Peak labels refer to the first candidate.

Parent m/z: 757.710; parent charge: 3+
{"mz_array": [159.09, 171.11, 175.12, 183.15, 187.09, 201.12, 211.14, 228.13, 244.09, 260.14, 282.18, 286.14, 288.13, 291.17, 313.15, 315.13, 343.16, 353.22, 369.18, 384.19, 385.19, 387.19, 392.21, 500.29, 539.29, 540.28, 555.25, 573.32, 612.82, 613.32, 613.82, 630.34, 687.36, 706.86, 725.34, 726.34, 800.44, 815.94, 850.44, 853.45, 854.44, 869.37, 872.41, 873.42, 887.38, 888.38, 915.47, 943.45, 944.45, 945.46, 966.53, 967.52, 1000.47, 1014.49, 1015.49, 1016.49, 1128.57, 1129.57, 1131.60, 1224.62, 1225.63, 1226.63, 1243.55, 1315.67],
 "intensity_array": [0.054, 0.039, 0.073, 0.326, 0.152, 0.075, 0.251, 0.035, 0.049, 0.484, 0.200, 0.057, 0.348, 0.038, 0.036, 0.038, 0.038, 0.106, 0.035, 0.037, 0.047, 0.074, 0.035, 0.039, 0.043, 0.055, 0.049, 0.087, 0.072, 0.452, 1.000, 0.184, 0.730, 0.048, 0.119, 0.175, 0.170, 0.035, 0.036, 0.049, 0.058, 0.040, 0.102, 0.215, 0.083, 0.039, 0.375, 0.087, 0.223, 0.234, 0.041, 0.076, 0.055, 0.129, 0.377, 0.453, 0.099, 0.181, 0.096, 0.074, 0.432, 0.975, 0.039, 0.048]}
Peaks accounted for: W immonium at 159.09, y1 at 175.12, int(IGG) at 228.13, b3 at 286.14, int(DQA) at 315.13, int(NID) at 343.16, b4-H2O at 369.18, b4 at 387.19, y8-NH3^2 at 392.21, b5-H2O at 555.25, y6-NH3 at 613.32, y6 at 630.34, y7 at 687.36, y8 at 800.44, b8-H2O at 869.37, b8 at 887.38, y9 at 915.47, b9 at 1000.47, b11 at 1243.55
Sequence: ADVTWDQAIENIDIGGPAMVR, 99%
Elemental formula: C98H155N27O33S
Explained intensity: 25%
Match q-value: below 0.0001
Precursor neutral mass: 2270.108 Da
Order not fixed by the main ion series: A1-V3, W5-A8, E10-N11, G16-V20

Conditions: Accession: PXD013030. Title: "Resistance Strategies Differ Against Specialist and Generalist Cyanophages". Recorded for this sample: organism: Synechococcus; treatment: cyanophage infection. The peptides come from proteins digested with trypsin. Spectra were acquired by HCD fragmentation; the instrument was Q Exactive.